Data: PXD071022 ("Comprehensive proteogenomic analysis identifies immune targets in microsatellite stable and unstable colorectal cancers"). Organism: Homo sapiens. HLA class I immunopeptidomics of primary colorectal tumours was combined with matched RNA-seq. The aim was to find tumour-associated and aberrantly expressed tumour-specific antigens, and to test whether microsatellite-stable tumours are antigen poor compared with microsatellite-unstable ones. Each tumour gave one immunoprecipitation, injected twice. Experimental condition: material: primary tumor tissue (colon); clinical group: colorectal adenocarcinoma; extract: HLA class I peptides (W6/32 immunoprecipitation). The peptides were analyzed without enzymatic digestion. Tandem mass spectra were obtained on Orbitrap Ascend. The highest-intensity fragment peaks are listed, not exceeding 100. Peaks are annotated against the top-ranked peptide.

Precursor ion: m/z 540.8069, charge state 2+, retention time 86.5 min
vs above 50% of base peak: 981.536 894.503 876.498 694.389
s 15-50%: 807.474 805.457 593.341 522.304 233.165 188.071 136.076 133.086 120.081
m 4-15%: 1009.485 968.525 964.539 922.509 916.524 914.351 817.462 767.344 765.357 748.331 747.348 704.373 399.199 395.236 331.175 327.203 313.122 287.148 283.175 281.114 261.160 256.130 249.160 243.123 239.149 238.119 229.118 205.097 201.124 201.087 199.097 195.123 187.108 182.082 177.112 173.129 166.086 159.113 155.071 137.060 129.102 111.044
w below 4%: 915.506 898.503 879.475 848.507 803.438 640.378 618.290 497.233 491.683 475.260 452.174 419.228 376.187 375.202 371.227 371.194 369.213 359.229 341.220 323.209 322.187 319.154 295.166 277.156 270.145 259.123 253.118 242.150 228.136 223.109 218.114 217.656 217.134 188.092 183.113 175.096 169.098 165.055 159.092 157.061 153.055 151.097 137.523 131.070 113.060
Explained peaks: 166.086 -> y1 | 322.187 -> y2 | 522.304 -> y4 | 593.341 -> y5 | 694.389 -> y6 | 807.474 -> y7 | 894.503 -> y8 | 981.536 -> y9 | 187.108 -> b2 | 395.236 -> y7-18^2+ | 876.498 -> y8-18 | 169.098 -> b2-18 | 256.130 -> b3-18 | 369.213 -> b4-18 | 898.503 -> b9-17 | 159.113 -> a2 | 173.129 -> internal-SI-28 | 183.113 -> internal-SI-18 | 201.124 -> internal-SI | 120.081 -> imm(F)
Top hit: VSSITASLRF
Match probability: 0.99
Not ruled out: nothing close
Formula: C48H81N13O15
Monoisotopic mass: 1079.5975 Da
Precursor error: +1.6 ppm
Explained intensity: 48%
Neutral mass: 1079.599 Da
Order not shown by the fragments: S7-L8
Apparently also in the isolation window: IYIDRGVVF [z=2] - 277.156 -> b2 | 805.457 -> y7 | 817.462 -> b7 | 916.524 -> b8 | 968.525 -> y8